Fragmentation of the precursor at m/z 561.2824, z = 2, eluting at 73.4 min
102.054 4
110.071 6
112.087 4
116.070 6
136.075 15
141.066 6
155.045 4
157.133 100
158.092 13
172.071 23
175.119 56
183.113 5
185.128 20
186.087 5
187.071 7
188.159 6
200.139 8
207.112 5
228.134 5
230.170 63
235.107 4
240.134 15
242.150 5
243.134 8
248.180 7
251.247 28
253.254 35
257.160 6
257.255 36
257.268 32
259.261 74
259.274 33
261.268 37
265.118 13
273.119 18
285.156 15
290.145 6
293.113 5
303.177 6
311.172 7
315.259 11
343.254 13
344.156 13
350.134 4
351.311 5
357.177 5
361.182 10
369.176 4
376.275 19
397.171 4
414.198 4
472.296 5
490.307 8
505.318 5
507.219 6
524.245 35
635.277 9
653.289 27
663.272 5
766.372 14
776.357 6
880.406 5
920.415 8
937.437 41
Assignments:
- 102.054: immonium E
- 112.087: immonium R-NH3
- 136.075: immonium Y
- 157.133: a2
- 158.092: y1-NH3
- 175.119: y1
- 185.128: b2
- 242.150: b3
- 273.119: y2-NH3
- 285.156: internal IGN
- 290.145: y2
- 344.156: y3-NH3
- 350.134: internal YAD
- 357.177: internal NIE
- 361.182: y3
- 414.198: internal GNIE
- 507.219: y4-NH3
- 524.245: y4
- 635.277: y5-H2O
- 653.289: y5
- 766.372: y6
- 880.406: y7
- 920.415: y8-NH3
- 937.437: y8
Top candidate: AIGNIEYADR, very high, 99%
Modifications: none
Formula: C48H76N14O17
Monoisotopic mass: 1120.5513 Da
Precursor neutral mass: 1120.550 Da
Residues whose order the peaks leave open: A1-I2

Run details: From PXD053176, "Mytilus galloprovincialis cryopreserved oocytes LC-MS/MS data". The specimen is from Mytilus galloprovincialis. Sample conditions: material: oocytes; multiplexed conditions: seawater control, DMSO 1.5 M, ethylene glycol 1.5 M, each cryoprotectant with flash freezing or monitored slow freezing; fraction: 1. Cleavage enzyme: trypsin. Acquired on LTQ Orbitrap Elite.